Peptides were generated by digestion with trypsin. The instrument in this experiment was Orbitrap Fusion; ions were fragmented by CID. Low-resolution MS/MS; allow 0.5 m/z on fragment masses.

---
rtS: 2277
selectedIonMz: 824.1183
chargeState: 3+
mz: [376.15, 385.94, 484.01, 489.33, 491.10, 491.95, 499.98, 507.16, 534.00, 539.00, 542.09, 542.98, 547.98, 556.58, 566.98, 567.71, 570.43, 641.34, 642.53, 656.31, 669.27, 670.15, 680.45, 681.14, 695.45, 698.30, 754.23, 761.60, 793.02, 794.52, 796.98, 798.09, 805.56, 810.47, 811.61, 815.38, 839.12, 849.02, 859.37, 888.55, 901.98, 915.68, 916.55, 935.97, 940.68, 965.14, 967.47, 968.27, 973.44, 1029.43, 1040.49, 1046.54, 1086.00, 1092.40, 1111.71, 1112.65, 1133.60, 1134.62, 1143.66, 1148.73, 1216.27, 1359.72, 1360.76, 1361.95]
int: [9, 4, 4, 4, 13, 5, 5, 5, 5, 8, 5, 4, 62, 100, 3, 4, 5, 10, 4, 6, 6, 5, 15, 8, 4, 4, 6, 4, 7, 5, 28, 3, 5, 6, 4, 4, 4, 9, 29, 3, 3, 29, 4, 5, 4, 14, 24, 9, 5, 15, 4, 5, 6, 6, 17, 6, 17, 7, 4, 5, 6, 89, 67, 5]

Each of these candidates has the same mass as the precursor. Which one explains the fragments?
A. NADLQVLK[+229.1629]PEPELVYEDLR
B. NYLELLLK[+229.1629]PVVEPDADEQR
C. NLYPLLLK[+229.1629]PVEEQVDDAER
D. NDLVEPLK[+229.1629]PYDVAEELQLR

A

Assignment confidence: very strong, 99%
Peak assignments:
| m/z | ion |
|---|---|
| 556.58 | b8²⁺ |
| 1359.72 | y11 |
| 1360.76 | y11 iso1 |
| 915.68 | y13²⁺ |
| 859.37 | y12²⁺ |
| 1133.60 | y9 |
| 1111.71 | b8 |
| 680.45 | y11²⁺ |
| 1029.43 | y15²⁺ |
| 965.14 | y14²⁺ |
| 641.34 | b6 |
| 1134.62 | y9 iso1 |
| 1112.65 | b8 iso1 |
| 1148.73 | b18²⁺ |
| 794.52 | y6 |
| 695.45 | y5 |
| 642.53 | b6 iso1 |
| 839.12 | b13²⁺ |
| 888.55 | b14²⁺ |